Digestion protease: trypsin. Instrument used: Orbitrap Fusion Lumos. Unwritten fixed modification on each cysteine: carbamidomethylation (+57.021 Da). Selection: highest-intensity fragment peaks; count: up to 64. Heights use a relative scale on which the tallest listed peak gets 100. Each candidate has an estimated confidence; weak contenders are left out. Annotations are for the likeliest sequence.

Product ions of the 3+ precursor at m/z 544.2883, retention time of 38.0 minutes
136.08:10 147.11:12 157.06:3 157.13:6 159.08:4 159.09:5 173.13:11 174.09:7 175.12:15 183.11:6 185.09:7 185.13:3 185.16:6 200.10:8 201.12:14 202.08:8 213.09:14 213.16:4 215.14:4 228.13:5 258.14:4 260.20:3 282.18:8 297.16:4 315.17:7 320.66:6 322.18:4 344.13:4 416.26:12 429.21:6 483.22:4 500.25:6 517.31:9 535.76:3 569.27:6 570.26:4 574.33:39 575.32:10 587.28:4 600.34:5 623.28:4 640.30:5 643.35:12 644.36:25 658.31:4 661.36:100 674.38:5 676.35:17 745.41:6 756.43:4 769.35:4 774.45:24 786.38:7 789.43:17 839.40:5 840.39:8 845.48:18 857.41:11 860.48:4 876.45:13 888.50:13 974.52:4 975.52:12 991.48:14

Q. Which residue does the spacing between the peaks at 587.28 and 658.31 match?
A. The spacing of 71.03 matches alanine (A), whose residue mass is 71.04.

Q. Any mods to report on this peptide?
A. No modifications to list.

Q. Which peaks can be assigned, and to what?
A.
y1: 175.12
y4: 416.26
y5: 517.31
y6: 574.33
y7: 661.36
y8: 774.45
y9: 845.48
b2: 202.08
b3: 315.17
b4: 429.21
b5: 500.25
b6: 587.28
b7: 658.31
b8: 786.38
b9: 857.41
y7-H2O: 643.35
y7-H2O(2+): 322.18
y8-H2O: 756.43
b3-H2O: 297.16
b5-NH3: 483.22
b6-H2O: 569.27
b7-H2O: 640.30
b9-H2O: 839.40
b9-NH3: 840.39
a2: 174.09
internal-AI-CO: 157.13
internal-AS: 159.08
internal-SL-CO: 173.13
internal-SL-H2O: 183.11
internal-AI: 185.13
internal-AQ: 200.10
internal-SL: 201.12
internal-LN: 228.13
internal-ISG: 258.14

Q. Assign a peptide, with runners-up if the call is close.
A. NSLNASAQAISGTGALR (confidence 99%)